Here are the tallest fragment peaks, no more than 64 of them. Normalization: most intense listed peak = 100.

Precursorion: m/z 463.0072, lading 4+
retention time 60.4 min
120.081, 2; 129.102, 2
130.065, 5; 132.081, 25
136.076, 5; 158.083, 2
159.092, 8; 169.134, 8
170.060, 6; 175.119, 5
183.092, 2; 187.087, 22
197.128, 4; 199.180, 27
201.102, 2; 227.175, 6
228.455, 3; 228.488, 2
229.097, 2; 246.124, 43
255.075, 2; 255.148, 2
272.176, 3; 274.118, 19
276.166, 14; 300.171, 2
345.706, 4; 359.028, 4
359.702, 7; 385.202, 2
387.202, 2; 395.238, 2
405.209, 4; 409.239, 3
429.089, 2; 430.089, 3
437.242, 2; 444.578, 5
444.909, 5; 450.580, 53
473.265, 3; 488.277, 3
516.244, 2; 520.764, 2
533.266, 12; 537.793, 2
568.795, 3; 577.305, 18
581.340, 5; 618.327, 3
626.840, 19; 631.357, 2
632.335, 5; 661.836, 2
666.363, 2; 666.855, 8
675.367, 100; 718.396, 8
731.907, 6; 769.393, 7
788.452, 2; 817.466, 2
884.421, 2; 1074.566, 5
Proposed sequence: SWLLPVIRDHVQETR - almost certain, 99%
Error: -0.5 ppm | Explained intensity: 75% | Bond coverage: 13 of 14 | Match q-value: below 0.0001 | Source protein: RRP12-like protein (RRP12, Q5JTH9) | Location: 567-581 | Observed mass: 1848.000 Da
Fragment annotation: 175.119 (y1 +R), 276.166 (y2 +T), 405.209 (y3 +E), 533.266 (y4 +Q), 632.335 (y5 +V), 769.393 (y6 +H), 385.202 (y6^2), 884.421 (y7 +D), 520.764 (y8^2 +R), 577.305 (y9^2 +I), 626.840 (y10^2 +V), 675.367 (y11^2 +P), 450.580 (y11^3), 731.907 (y12^2 +L), 488.277 (y12^3), 788.452 (y13^2 +L), 274.118 (b2 +SW), 387.202 (b3 +L), 516.244 (y4-NH3), 568.795 (y9-NH3^2), 618.327 (y10-NH3^2), 666.363 (y11-H2O^2), 666.855 (y11-NH3^2), 246.124 (a2), 169.134 (int PV-CO), 197.128 (int PV), 199.180 (int LL-CO), 227.175 (int LL), 272.176 (int WL-CO), 300.171 (int WL), 581.340 (int PVIRD), 718.396 (int PVIRDH), 159.092 (immonium W)

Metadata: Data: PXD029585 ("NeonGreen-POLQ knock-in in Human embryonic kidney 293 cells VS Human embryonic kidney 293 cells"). Source organism: Homo sapiens. Recorded for this sample: strain: HEK-293T; material: nuclear extract; extract: mNeonGreen-Trap immunoprecipitation. Proteins were proteolysed with trypsin. Spectra from Orbitrap Exploris 480, fragmentation method HCD.